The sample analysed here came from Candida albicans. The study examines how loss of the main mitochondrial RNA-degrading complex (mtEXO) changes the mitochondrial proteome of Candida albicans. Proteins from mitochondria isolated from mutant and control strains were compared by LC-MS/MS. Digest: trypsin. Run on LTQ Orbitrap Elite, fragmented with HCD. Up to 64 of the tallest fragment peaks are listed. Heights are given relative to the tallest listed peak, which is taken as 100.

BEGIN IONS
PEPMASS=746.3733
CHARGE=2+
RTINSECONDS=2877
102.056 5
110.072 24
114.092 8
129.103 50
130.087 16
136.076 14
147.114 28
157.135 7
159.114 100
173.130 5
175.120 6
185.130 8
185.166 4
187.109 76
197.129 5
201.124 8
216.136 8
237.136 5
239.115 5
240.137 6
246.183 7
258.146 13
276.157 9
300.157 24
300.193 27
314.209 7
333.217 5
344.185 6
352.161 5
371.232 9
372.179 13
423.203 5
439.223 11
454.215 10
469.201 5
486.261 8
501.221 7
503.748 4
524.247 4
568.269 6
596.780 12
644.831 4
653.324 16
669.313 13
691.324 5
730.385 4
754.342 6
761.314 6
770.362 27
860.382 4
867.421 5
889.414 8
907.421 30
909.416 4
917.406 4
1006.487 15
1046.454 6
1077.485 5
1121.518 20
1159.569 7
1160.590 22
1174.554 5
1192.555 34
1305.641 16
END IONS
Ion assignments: 102.056 E immonium; 110.072 H immonium; 129.103 y1-H2O; 130.087 y1-NH3; 136.076 Y immonium; 147.114 y1; 157.135 IA-CO internal; 159.114 a2; 185.130 IA internal; 187.109 b2; 237.136 VH internal; 239.115 HT internal; 258.146 y2-H2O; 276.157 y2; 300.157 IAD internal; 300.193 b3; 352.161 DVH internal; 371.232 b4; 423.203 ADVH internal; 439.223 y3; 454.215 y7^2+; 486.261 b5; 503.748 y8^2+; 568.269 y4; 596.780 y10^2+; 653.324 y11^2+; 669.313 y5; 770.362 y6; 889.414 y7-H2O; 907.421 y7; 1006.487 y8; 1121.518 y9; 1174.554 y10-H2O; 1192.555 y10; 1305.641 y11
Putative IDs:
  SVIADVHTTEYEK - firm
Mods: none
Formula: C65H102N16O24
Error: +4.5 ppm
Explained intensity: 78%
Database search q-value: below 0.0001
Protein: Heat shock protein 60, mitochondrial (HSP60, O74261)
Location: 367-379
Observed mass: 1490.732 Da
Stretches of unproven order: S1-V2